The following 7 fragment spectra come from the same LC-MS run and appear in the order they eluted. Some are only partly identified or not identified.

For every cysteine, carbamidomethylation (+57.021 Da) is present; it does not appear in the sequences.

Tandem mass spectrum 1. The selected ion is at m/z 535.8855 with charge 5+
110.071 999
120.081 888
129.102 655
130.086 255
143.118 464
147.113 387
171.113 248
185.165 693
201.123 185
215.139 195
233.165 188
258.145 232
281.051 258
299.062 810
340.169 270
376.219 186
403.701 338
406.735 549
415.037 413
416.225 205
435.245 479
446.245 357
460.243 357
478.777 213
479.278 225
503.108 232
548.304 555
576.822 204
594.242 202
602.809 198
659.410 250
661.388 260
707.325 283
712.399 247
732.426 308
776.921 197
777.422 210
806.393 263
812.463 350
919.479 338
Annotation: nothing assigned
Candidates: no peptide assigned
Observed mass: 2674.391 Da

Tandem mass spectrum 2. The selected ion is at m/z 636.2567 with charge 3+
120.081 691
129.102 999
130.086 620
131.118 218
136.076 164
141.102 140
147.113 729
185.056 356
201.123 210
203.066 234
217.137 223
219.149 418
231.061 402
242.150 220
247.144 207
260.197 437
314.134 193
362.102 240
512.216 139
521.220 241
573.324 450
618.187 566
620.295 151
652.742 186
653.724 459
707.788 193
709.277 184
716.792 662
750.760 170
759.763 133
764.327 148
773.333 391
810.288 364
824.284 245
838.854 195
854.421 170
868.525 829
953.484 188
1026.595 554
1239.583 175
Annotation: 147.11 = y1, 260.20 = y2, 573.32 = y5, 716.79 = y12²⁺, 773.33 = y13²⁺, 838.85 = y14²⁺, 231.06 = b2, 362.10 = b3, 129.10 = y1-H2O, 130.09 = y1-NH3, 707.79 = y12-H2O²⁺, 764.33 = y13-H2O²⁺, 203.07 = a2, 314.13 = PSE internal, 120.08 = immonium F
Candidates:
  DDMIFEDCGNVPSELK plus a calcium ion in place of two protons (+37.947 Da), site not determined: low, 40%
Observed mass: 1905.748 Da

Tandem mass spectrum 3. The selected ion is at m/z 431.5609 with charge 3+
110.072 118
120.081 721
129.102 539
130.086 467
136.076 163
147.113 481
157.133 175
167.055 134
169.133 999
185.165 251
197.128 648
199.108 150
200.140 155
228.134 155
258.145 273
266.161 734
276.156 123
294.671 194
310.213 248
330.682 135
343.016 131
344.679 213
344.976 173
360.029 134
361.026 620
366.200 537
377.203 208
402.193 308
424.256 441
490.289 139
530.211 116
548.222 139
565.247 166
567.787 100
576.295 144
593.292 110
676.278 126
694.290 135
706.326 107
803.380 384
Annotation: 147.11 = y1, 276.16 = y2, 377.20 = y3, 490.29 = y4, 197.13 = b2, 310.21 = b3, 424.26 = b4, 129.10 = y1-H2O, 130.09 = y1-NH3, 258.15 = y2-H2O, 169.13 = a2
Candidates:
  PVINIEDLTEK + a sodium ion in place of a proton (+21.982 Da) (site open): high, 90%
Protein: Guanine nucleotide-binding protein G(T) subunit gamma-T1 (GNGT1, P02698) | Position in protein: 2-12 | Observed mass: 1291.661 Da

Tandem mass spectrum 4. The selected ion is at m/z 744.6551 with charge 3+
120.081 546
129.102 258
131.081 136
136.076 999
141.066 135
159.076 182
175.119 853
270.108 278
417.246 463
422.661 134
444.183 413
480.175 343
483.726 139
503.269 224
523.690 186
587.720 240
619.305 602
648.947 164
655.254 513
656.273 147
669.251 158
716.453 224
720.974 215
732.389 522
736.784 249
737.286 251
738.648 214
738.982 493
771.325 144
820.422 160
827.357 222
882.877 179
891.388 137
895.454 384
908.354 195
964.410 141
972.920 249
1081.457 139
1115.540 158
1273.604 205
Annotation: 175.12 = y1, 417.25 = y3, 619.31 = y5, 732.39 = y6, 895.45 = y7, 1115.54 = y9, 1273.60 = y11, 827.36 = y14²⁺, 891.39 = y15²⁺, 972.92 = y16²⁺, 648.95 = y16³⁺, 720.97 = y18³⁺, 159.08 = b2, 882.88 = y15-NH3²⁺, 964.41 = y16-NH3²⁺, 141.07 = b2-H2O, 270.11 = b3-H2O, 131.08 = a2, 738.65 = prec-H2O³⁺, 738.98 = prec-NH3³⁺, 136.08 = immonium Y
Candidates:
  ASEYQLNDSAGYYLSDLER, carrying a potassium ion in place of a proton (+37.956 Da) at an undetermined site: high, 90%
Protein: Guanine nucleotide-binding protein G(t) subunit alpha-1 (GNAT1, P04695) | Position in protein: 139-157 | Observed mass: 2230.943 Da

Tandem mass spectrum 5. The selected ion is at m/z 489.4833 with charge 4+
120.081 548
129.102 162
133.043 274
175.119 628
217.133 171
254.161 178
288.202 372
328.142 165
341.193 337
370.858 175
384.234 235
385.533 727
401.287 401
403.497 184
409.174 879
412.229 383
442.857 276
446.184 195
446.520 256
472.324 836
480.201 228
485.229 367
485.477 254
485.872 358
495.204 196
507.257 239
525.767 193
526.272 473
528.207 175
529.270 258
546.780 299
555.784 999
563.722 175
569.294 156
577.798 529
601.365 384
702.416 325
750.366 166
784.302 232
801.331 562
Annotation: nothing assigned
Candidates: no peptide assigned
Observed mass: 1953.904 Da

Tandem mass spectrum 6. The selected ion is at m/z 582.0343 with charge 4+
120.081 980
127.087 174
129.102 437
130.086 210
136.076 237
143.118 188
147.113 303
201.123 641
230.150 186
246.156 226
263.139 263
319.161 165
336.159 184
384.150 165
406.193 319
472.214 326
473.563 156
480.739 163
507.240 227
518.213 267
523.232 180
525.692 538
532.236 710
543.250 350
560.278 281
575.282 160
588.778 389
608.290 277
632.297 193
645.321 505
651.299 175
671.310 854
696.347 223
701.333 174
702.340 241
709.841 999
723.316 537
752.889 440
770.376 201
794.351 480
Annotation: 147.11 = y1, 319.16 = y3, 406.19 = y4, 507.24 = y5, 608.29 = y6, 723.32 = y7, 794.35 = y8, 575.28 = y11²⁺, 472.21 = b4, 543.25 = b5, 671.31 = b6, 336.16 = b6²⁺, 770.38 = b7, 532.24 = b10²⁺, 588.78 = b11²⁺, 645.32 = b12²⁺, 709.84 = b13²⁺, 129.10 = y1-H2O, 130.09 = y1-NH3, 523.23 = b10-H2O²⁺, 701.33 = b13-NH3²⁺
Candidates:
  AREDAQVAAEILEIADTTSGDK, carrying a sodium ion in place of a proton (+21.982 Da) at an undetermined site: high, 90%
Protein: Annexin A6 (ANXA6, P79134) | Position in protein: 519-540 | Observed mass: 2324.108 Da

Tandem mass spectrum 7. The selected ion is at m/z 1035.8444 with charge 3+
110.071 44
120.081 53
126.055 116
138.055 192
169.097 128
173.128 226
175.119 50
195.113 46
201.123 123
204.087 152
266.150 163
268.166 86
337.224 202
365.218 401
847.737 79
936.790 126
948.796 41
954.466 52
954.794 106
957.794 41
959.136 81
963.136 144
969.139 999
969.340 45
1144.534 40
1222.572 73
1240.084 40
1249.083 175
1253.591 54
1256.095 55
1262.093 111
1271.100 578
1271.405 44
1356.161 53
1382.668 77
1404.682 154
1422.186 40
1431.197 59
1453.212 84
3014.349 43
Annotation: 175.12 = y1, 1144.53 = y21²⁺, 1222.57 = y23²⁺, 1271.10 = y24²⁺, 1356.16 = y26²⁺, 1404.68 = y27²⁺, 936.79 = y27³⁺, 1453.21 = y28²⁺, 969.14 = y28³⁺, 201.12 = b2, 1262.09 = y24-H2O²⁺, 173.13 = a2, 266.15 = PPA internal, 268.17 = PAV internal, 365.22 = VPPA internal, 120.08 = immonium F
Candidates:
  TVPPAVPGVTFLSGGQSEEEASLNLNAINR, carrying a calcium ion in place of two protons (+37.947 Da) at an undetermined site: low, 40%
Observed mass: 3104.511 Da

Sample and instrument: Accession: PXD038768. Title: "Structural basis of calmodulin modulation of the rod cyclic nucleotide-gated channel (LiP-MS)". This sample is of Bos taurus origin. Limited proteolysis coupled to mass spectrometry (LiP-MS) was used to map structural changes in the rod cyclic nucleotide-gated channel when it binds calmodulin, directly in native bovine rod outer segment membranes. Membrane suspensions were incubated with increasing amounts of calmodulin (0-3 ug) and briefly digested with proteinase K (LiP), or mock-treated with water as trypsin-only controls, in quadruplicates. Sample details: material: rod outer segment membranes. Proteolysis was carried out with trypsin. Instrument: Orbitrap Exploris 480; fragmentation: HCD.